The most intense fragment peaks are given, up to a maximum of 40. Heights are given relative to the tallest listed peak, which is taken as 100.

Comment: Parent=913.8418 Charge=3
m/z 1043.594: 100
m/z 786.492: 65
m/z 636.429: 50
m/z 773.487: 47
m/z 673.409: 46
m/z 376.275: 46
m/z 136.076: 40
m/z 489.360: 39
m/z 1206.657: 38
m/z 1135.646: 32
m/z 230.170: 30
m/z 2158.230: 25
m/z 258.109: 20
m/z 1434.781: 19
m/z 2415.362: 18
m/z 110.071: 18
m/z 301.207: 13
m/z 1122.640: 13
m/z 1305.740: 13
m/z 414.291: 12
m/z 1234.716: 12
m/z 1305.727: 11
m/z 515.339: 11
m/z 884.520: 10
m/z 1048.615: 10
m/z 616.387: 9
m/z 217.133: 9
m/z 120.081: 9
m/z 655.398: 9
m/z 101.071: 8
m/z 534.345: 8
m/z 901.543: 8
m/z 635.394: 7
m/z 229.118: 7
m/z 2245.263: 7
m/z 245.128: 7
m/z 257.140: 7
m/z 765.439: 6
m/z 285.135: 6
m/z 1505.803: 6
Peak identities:
y(1) 376.275
y(2) 489.360
y(3) 636.429
y(4) 773.487
y(5) 901.543
y(6) 1048.615
y(7) 1135.646
y(8) 1234.716
b(1) 301.207
b(2) 414.291
b(3) 515.339
b(4) 616.387
b(5) 673.409
b(6) 786.492
b(8) 1043.594
b(9) 1206.657
b(10) 1305.727
b(12) 1505.803
y(5)-NH3 884.520
b(5)-H2O 655.398
internal-VE 229.118
internal-HF-CO 257.140
internal-QE 258.109
internal-HF 285.135
imm. Q 101.071
imm. H 110.071
imm. F 120.081
imm. Y 136.076
intact tag 230.170
Candidates, best first:
- [+229.1629]-AITTGLQEYVEAVSFQHFIK[+229.1629] 0.99
Precursor error: -0.5 ppm; Share of listed intensity explained: 85%; Bonds covered: 17 of 19; From protein: Translin-associated protein X (TSNAX, Q99598); Position in protein: 119-138; Taxon: Homo sapiens; Stretches of unproven order: Q7-E8, E11-A12

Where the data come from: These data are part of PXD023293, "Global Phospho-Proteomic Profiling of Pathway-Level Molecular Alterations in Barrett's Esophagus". Sample source (organism): Homo sapiens. Sample conditions: material: esophageal biopsy; multiplexed: Barrett's esophagus, paired adjacent normal and non-Barrett's control biopsies. Protein cleavage by trypsin. Instrument used: Q Exactive HF-X. Fragments with a clear isotope pattern were recalculated as singly charged ions.